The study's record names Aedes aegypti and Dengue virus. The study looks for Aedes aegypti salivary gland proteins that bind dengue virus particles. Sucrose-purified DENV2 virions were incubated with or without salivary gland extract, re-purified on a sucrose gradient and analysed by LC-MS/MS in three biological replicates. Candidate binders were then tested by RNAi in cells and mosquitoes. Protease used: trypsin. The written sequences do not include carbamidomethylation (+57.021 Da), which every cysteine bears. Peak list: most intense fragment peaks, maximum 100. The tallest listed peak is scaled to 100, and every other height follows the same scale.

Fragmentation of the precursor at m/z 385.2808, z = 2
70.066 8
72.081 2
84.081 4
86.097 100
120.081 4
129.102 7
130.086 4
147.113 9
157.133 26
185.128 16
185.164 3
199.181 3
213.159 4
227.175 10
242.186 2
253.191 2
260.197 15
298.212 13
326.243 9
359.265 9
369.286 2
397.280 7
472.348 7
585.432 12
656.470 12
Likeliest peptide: LALLVLK (confidence 25%) / LALIVLK (confidence 25%) / LAILVLK (confidence 25%) / IALLVLK (confidence 25%)
Leucine and isoleucine cannot be told apart here.
Marked peaks, assuming the first:
72.081: imm. V
84.081: imm. K-NH3
86.097: imm. L/I
129.102: y1-H2O
130.086: y1-NH3
147.113: y1
157.133: a2
185.128: b2
185.164: internal LV-CO
199.181: internal LL-CO
213.159: internal LV
227.175: internal LL
242.186: y2-H2O
260.197: y2
298.212: b3
326.243: internal LLV
359.265: y3
397.280: internal ALLV
472.348: y4
585.432: y5
656.470: y6